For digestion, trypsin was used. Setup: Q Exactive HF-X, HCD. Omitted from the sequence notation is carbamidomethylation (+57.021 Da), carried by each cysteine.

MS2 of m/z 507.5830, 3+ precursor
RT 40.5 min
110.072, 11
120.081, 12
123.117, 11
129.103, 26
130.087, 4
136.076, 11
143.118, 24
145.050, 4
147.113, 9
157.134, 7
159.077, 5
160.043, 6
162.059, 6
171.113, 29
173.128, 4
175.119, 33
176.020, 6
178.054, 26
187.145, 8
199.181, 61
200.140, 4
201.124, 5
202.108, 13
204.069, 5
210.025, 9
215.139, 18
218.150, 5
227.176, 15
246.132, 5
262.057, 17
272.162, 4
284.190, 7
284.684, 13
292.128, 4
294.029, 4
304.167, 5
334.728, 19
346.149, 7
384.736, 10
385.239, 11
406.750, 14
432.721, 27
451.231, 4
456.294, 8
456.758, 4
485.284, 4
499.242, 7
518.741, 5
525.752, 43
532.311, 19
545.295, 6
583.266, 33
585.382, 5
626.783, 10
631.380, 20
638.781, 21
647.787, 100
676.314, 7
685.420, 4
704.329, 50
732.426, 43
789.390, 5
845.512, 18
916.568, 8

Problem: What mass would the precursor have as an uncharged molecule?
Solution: In daltons, 1519.727, from (m/z − 1.00728) × 3.

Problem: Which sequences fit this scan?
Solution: LLEDADQERFER
Confidence: 99%

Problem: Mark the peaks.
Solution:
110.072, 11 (?)
120.081, 12 (imm. F)
123.117, 11 (?)
129.103, 26 (?)
130.087, 4 (?)
136.076, 11 (?)
143.118, 24 (?)
145.050, 4 (?)
147.113, 9 (?)
157.134, 7 (?)
159.077, 5 (?)
160.043, 6 (?)
162.059, 6 (?)
171.113, 29 (?)
173.128, 4 (?)
175.119, 33 (y1)
176.020, 6 (?)
178.054, 26 (?)
187.145, 8 (?)
199.181, 61 (a2)
200.140, 4 (?)
201.124, 5 (?)
202.108, 13 (?)
204.069, 5 (?)
210.025, 9 (?)
215.139, 18 (?)
218.150, 5 (?)
227.176, 15 (b2)
246.132, 5 (?)
262.057, 17 (?)
272.162, 4 (?)
284.190, 7 (?)
284.684, 13 (?)
292.128, 4 (?)
294.029, 4 (?)
304.167, 5 (?)
334.728, 19 (?)
346.149, 7 (?)
384.736, 10 (?)
385.239, 11 (?)
406.750, 14 (?)
432.721, 27 (y6^2+)
451.231, 4 (y3)
456.294, 8 (?)
456.758, 4 (?)
485.284, 4 (?)
499.242, 7 (?)
518.741, 5 (?)
525.752, 43 (y8^2+)
532.311, 19 (?)
545.295, 6 (?)
583.266, 33 (y9^2+)
585.382, 5 (?)
626.783, 10 (?)
631.380, 20 (?)
638.781, 21 (y10-18^2+)
647.787, 100 (y10^2+)
676.314, 7 (?)
685.420, 4 (?)
704.329, 50 (y11^2+)
732.426, 43 (?)
789.390, 5 (?)
845.512, 18 (?)
916.568, 8 (?)